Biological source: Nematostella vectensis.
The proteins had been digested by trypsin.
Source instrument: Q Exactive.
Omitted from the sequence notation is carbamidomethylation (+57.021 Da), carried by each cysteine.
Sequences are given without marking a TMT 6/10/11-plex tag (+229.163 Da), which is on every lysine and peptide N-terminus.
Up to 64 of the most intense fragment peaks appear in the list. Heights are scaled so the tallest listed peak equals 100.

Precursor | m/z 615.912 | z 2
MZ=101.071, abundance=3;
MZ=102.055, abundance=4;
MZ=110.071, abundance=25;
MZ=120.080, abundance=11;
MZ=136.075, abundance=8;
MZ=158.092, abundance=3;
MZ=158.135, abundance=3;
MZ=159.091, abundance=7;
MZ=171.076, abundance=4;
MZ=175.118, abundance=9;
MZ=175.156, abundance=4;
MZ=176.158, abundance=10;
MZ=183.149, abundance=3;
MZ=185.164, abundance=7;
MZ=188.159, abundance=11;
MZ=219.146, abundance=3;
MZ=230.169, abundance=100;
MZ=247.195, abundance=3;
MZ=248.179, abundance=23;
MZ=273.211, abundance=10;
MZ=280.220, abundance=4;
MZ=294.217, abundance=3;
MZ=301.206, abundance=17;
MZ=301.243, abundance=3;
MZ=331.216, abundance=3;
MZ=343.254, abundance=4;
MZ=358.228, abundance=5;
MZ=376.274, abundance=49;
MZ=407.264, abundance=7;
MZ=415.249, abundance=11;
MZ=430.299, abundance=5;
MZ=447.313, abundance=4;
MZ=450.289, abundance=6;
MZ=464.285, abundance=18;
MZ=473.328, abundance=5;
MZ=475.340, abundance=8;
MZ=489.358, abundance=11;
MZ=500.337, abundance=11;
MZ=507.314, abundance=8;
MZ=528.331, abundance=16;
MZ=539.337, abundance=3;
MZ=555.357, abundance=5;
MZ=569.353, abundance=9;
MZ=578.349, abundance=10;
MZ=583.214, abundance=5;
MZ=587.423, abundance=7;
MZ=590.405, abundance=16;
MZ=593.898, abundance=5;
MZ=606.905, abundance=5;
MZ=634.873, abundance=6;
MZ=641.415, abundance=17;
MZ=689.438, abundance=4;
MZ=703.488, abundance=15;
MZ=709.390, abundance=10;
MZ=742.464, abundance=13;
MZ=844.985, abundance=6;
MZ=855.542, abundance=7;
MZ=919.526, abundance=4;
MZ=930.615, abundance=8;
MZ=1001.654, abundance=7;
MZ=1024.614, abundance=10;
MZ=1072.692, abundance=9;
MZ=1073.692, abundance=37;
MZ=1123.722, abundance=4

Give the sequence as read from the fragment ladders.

Precursor m/z 615.912, charge 2+, neutral mass 1229.809 Da.

With water plus a proton (19.018) as the starting point, the y ladder from the C-terminus reads:
y1 376.274: +357.256 = K(+229.16)
y2 489.358: +113.084 = L/I
y3 590.405: +101.047 = T
y4 703.488: +113.083 = L/I
y ion 930.615: +227.127 = perhaps A + R, or L/I + N, or Q + V (order unknown)
MH+ - last y ion: 300.20 = A with the terminal +229.16

The b ladder begins at 1.007 (a proton) and is read from the N-terminus:
b1 301.206: +300.199 = A with the terminal +229.16
b2 358.228: +57.022 = G
b3 415.249: +57.021 = G
b4 528.331: +113.082 = L/I
b5 641.415: +113.084 = L/I
b6 742.464: +101.049 = T
b7 855.542: +113.078 = L/I
MH+ less water exceeds the last b ion by 357.26, corresponding to K(+229.16)

The spectrum is assigned to AGGIITLK, calculated mass 1229.811 Da. Note that the steps do not separate L from I.

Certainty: secure, 99%
Ions assigned:
- 230.169: intact tag
- 273.211: a1
- 301.206: b1
- 358.228: b2
- 376.274: y1
- 415.249: b3
- 489.358: y2
- 500.337: a4
- 528.331: b4
- 590.405: y3
- 606.905: prec-H2O^2
- 641.415: b5
- 703.488: y4
- 742.464: b6
- 855.542: b7
- 930.615: y7